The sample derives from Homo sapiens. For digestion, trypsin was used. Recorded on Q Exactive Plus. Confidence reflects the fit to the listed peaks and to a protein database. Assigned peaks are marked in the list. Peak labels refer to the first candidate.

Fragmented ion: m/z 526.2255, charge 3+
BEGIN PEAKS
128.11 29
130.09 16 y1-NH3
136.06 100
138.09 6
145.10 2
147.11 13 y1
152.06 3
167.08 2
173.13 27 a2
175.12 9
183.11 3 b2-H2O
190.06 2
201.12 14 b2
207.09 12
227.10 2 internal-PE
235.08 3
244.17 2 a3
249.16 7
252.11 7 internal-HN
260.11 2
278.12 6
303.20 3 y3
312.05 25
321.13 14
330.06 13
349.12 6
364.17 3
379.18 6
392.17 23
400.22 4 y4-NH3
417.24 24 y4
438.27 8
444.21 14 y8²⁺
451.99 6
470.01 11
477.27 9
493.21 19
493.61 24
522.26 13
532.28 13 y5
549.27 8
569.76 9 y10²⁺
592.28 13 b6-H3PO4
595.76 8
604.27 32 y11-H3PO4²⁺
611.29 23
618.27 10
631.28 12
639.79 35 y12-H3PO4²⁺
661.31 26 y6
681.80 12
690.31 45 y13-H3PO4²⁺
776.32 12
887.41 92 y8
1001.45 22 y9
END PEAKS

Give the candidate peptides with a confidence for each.
VTAS(ph)HNPEEDNGVK 99%

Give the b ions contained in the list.
b2.